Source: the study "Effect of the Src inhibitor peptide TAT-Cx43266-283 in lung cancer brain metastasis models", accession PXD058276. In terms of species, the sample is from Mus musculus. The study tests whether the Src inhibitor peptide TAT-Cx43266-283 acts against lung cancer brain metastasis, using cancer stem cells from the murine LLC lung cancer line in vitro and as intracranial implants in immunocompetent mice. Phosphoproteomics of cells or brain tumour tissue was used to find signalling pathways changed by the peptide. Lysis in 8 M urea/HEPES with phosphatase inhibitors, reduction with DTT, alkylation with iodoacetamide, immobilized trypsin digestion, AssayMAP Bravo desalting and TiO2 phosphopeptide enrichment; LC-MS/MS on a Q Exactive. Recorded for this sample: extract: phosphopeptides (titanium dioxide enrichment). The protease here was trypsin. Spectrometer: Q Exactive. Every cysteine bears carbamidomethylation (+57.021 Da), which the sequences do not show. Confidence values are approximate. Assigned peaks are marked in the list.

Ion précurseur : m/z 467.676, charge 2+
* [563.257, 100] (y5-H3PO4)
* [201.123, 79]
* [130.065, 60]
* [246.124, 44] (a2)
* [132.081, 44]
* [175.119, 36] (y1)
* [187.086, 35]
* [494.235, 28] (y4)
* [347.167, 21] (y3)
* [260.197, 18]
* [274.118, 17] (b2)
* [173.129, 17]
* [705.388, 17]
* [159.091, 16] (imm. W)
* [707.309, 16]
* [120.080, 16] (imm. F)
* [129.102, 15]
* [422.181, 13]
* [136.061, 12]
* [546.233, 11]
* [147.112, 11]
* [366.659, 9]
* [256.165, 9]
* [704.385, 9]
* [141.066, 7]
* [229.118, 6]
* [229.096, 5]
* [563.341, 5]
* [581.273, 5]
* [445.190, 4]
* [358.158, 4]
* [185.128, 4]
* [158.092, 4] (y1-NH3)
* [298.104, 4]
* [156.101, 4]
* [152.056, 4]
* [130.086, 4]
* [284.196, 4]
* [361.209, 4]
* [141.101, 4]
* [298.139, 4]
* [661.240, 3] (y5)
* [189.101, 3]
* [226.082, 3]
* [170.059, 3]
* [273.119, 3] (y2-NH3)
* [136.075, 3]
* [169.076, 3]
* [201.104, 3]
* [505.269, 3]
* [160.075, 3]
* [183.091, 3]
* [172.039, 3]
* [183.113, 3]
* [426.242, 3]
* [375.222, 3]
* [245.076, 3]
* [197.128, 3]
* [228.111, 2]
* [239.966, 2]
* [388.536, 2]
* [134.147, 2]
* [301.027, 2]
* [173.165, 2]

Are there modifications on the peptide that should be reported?
Yes. Modification(s): phosphorylation on S3.

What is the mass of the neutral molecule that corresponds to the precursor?
The m/z less the proton mass (1.00728), all multiplied by 2, is 933.337 Da.

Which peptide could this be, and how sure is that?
{"SWS[+79.9663]FGDR": "fairly confident, 95%"}

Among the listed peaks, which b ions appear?
b2.

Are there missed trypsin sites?
Missed sites: 0.

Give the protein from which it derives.
Potassium voltage-gated channel subfamily KQT member 2 (Kcnq2, Q9Z351), residues 455 to 461.

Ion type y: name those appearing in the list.
y1, y3, y4 and y5.